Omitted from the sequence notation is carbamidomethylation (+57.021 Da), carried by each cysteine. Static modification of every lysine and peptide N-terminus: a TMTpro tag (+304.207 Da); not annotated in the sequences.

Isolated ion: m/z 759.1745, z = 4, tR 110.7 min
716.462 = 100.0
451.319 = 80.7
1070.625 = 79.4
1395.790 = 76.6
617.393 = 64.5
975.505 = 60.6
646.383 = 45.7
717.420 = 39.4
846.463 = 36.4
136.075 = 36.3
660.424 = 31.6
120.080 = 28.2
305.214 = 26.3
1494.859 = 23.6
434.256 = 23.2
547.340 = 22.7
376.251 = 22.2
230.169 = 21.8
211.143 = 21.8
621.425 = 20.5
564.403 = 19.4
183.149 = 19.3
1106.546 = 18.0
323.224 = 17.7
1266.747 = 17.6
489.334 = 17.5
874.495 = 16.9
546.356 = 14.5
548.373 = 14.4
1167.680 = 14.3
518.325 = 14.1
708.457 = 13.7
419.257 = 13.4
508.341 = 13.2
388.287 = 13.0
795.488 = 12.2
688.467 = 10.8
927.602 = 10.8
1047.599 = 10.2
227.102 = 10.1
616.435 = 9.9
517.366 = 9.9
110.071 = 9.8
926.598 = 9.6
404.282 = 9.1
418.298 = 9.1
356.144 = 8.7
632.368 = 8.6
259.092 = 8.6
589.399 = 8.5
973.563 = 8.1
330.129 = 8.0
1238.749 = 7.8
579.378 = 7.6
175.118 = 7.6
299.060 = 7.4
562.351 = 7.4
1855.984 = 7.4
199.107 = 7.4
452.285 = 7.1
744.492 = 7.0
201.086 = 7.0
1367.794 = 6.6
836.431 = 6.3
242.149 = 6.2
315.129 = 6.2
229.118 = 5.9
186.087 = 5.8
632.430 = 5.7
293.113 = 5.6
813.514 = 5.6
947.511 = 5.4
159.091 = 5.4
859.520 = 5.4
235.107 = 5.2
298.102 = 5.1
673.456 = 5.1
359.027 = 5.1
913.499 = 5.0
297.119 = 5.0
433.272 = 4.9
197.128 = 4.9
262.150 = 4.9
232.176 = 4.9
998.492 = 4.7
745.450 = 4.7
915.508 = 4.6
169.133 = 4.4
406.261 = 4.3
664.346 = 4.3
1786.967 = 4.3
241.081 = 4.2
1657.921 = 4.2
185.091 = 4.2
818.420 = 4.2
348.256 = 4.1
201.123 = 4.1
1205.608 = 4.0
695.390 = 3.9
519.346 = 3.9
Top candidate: RLGPGGLDPVEVYESLPEELQK
Certainty: strong, 90%
Formula: C124[13C]14H223N29[15N]4O42 | Monoisotopic mass: 3032.6679 Da | Bonds covered: 10 of 21 | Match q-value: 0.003 | From protein: Hsp90 co-chaperone Cdc37 (Cdc37, Q61081) | Residues: 287-308 | Taxon: Mus musculus
Explained peaks: 136.075 (imm(Y)); 305.214 (cleaved tag); 356.144 (PEE internal); 451.319 (y1); 562.351 (y2-NH3); 579.378 (y2); 1047.599 (y6); 1070.625 (b8); 1167.680 (b9); 1238.749 (a10); 1266.747 (b10); 1367.794 (a11); 1395.790 (b11); 1494.859 (b12); 1657.921 (b13); 1786.967 (b14); 1855.984 (b15-H2O)

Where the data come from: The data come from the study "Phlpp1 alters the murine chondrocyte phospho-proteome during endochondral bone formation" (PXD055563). The material is from Mus musculus. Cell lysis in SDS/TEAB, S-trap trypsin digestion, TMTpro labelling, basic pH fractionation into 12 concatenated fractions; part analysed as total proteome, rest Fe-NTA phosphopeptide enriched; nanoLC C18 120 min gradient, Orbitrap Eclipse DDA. Sample details: material: chondrocytes; extract: total protein (unenriched); fraction: 12. The proteins had been digested by trypsin.